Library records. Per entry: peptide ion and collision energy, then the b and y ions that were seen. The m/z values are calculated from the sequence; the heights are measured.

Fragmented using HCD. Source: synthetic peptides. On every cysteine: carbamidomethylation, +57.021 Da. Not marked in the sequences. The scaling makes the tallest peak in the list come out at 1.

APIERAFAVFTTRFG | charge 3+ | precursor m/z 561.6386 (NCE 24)
169.097 0.109 b2
223.108 0.050 y2
282.181 0.028 b3
291.156 0.064 y5²⁺
364.690 0.325 y6²⁺
393.219 0.258 b7²⁺
414.224 0.102 y7²⁺
428.737 0.415 b8²⁺
478.272 0.394 b9²⁺
480.257 0.269 y4
551.806 0.134 b10²⁺
581.304 0.748 y5
602.330 0.047 b11²⁺
636.846 0.033 y11²⁺
638.362 0.052 b6
701.367 0.176 y12²⁺
728.373 1.000 y6
730.904 0.076 b13²⁺
757.909 0.631 y13²⁺
785.430 0.178 b7
806.436 0.180 y14²⁺
827.441 0.164 y7
856.468 0.440 b8
898.478 0.091 y8
955.536 0.418 b9
1102.604 0.036 b10

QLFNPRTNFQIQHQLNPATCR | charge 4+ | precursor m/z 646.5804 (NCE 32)
175.119 0.173 y1
242.150 0.116 b2
302.647 0.200 y5²⁺
335.150 0.042 y2
389.218 0.020 b3
436.197 0.200 y3
480.240 0.022 y8²⁺
507.234 0.125 y4
538.272 0.020 y13³⁺
542.283 0.150 b13³⁺
548.769 0.170 y9²⁺
559.791 0.034 b9²⁺
576.286 0.017 y14³⁺
600.314 0.046 b5
604.287 1.000 y5
612.799 0.034 y10²⁺
669.341 0.092 y11²⁺
680.362 0.039 b11²⁺
694.353 0.271 y17³⁺
718.330 0.462 y6
732.368 0.093 y18³⁺
733.370 0.082 y12²⁺
744.391 0.050 b12²⁺
750.391 0.028 b19³⁺
781.391 0.313 y19³⁺
806.904 0.079 y13²⁺
812.921 0.084 b13²⁺
819.085 0.049 y20³⁺
831.414 0.459 y7
857.463 0.024 b7
863.926 0.097 y14²⁺
959.473 0.245 y8
1096.532 0.106 y9
1118.574 0.040 b9
1224.590 0.043 y10
1246.633 0.038 b10

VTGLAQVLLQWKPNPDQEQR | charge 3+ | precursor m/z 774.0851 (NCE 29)
175.119 0.052 y1
201.123 0.289 b2
258.145 0.109 b3
303.178 0.081 y2
371.229 0.091 b4
442.266 0.076 b5
492.231 0.105 y8²⁺
556.278 0.121 y9²⁺
560.279 0.156 y4
570.325 0.123 b6
649.318 0.106 y10²⁺
669.393 0.094 b7
669.401 0.094 b12²⁺
713.347 0.150 y11²⁺
769.889 0.374 y12²⁺
772.358 0.145 y6
826.431 0.530 y13²⁺
875.965 0.403 y14²⁺
886.401 0.027 y7
895.561 0.044 b9
939.995 0.470 y15²⁺
975.513 0.809 y16²⁺
983.454 1.000 y8
1032.055 0.067 y17²⁺
1060.566 0.678 y18²⁺
1111.090 0.167 y19²⁺
1297.628 0.128 y10
1425.687 0.062 y11

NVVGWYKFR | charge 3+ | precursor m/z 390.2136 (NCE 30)
175.119 0.109 y1
214.119 0.083 b2
225.645 0.022 y3²⁺
307.176 0.143 y4²⁺
322.187 0.310 y2
400.216 0.218 y5²⁺
428.727 1.000 y6²⁺
450.282 0.388 y3
478.261 0.366 y7²⁺
527.795 0.006 y8²⁺
613.346 0.784 y4
799.425 0.116 y5
856.446 0.333 y6
955.515 0.007 y7

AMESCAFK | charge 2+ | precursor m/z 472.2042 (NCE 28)
147.113 0.101 y1
203.085 0.250 b2
294.181 0.098 y2
332.127 0.037 b3
365.218 0.064 y3
436.686 0.111 y7²⁺
525.249 0.066 y4
612.281 0.363 y5
741.324 1.000 y6
872.364 0.121 y7

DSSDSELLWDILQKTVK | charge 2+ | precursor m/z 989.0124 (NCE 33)
147.113 0.385 y1
347.229 0.262 y3
475.324 0.288 y4
603.382 0.287 y5
621.200 0.256 b6
716.466 0.240 y6
734.284 0.233 b7
944.578 0.598 y8
1130.657 1.000 y9
1243.741 0.426 y10
1356.825 0.233 y11

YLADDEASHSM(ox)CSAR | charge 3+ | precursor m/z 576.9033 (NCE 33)
175.119 0.167 y1
277.155 0.251 b2
432.676 0.072 y7²⁺
476.192 0.097 y8²⁺
493.219 0.054 y4
511.711 0.146 y9²⁺
633.746 0.141 y11²⁺
640.254 0.053 y5
691.259 0.187 y12²⁺
726.778 1.000 y13²⁺
727.286 0.651 y6
783.320 0.183 y14²⁺
864.345 0.073 y7
951.377 0.140 y8

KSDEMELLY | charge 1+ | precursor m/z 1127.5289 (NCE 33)
182.081 0.021 y1
216.134 0.058 b2
295.165 0.033 y2
331.161 0.250 b3
460.204 0.240 b4
591.244 0.322 b5
720.287 0.751 b6
797.375 0.061 y6
833.371 1.000 b7
946.455 0.490 b8

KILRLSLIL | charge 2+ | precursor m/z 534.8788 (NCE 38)
132.102 0.273 y1
242.186 0.038 b2
245.186 0.192 y2
312.731 0.032 b5²⁺
356.247 0.117 b6²⁺
412.789 0.259 b7²⁺
511.371 0.079 b4
624.456 0.057 b5
711.488 0.248 b6
714.487 0.076 y6
824.572 1.000 b7
827.571 0.512 y7
937.656 0.154 b8
940.655 0.344 y8

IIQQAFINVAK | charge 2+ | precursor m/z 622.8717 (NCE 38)
147.113 0.706 y1
218.150 0.728 y2
227.175 0.493 b2
317.218 0.330 y3
355.234 0.141 b3
431.261 1.000 y4
544.345 0.664 y5
691.414 0.569 y6
762.451 0.745 y7
890.509 0.335 y8
1018.568 0.188 y9